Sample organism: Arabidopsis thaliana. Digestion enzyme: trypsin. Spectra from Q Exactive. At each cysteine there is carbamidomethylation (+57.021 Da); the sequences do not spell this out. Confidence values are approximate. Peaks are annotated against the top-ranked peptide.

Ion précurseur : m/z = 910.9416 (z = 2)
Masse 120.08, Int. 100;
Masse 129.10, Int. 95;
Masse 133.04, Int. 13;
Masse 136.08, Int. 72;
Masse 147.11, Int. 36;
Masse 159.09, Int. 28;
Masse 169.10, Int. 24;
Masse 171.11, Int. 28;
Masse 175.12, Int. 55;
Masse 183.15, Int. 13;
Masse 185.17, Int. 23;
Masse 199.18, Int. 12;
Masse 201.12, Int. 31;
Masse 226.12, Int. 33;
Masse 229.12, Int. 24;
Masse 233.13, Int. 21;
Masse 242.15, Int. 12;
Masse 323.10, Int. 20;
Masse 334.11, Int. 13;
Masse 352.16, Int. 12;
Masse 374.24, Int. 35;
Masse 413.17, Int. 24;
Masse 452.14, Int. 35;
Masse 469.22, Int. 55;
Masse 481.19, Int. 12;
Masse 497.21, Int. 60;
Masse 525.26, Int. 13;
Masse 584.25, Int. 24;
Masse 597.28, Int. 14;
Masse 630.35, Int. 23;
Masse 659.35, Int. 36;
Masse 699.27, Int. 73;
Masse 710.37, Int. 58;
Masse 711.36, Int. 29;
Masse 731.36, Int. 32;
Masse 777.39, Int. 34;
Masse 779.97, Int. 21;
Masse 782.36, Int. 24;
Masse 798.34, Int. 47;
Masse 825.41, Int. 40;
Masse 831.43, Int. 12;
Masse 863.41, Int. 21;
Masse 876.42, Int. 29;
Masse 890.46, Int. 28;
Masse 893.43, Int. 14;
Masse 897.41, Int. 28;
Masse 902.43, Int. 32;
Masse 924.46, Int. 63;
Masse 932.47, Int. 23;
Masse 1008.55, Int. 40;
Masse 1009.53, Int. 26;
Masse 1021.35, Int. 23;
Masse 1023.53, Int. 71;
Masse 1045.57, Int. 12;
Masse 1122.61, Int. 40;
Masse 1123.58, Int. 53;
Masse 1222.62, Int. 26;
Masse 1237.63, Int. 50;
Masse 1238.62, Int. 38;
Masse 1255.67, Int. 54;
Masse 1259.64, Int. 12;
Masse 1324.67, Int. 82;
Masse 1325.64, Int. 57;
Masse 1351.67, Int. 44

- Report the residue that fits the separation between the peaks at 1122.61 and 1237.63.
  The two peaks differ by 115.02; this matches aspartate (D), residue mass 115.03.

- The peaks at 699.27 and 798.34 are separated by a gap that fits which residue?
  The residue matching the gap of 99.07 is valine (V), residue mass 99.07.

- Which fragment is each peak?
  175.12 y(1) +R, 597.28 y(4) +VCY, 710.37 y(5) +L, 825.41 y(6) +D, 924.46 y(7) +V, 1023.53 y(8) +V, 1122.61 y(9) +V, 1237.63 y(10) +D, 1324.67 y(11) +S, 731.36 y(12)++ +H, 497.21 b(4), 584.25 b(5) +S, 699.27 b(6) +D, 798.34 b(7) +V, 897.41 b(8) +V, 481.19 y(3)-NH3, 469.22 a(4), 902.43 prec-NH3++, 201.12 DL-CO internal, 229.12 DL internal, 120.08 immonium F, 133.04 immonium C(cam), 136.08 immonium Y

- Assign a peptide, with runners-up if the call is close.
  (pyro)-QTFHSDVVVDLVCYR
Est. probability: 0.99

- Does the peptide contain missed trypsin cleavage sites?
  It has none.

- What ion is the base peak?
  m/z 120.08 is identified as immonium F, representing the immonium ion of phenylalanine.

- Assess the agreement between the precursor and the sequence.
  The computed m/z is 910.9354; the error is therefore +6.8 ppm.

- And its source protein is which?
  2-oxoglutarate dehydrogenase, mitochondrial (AT9943_LOCUS23167, A0A7G2FPY4), residues 487 to 501 (other genes whose proteins hold it: 8).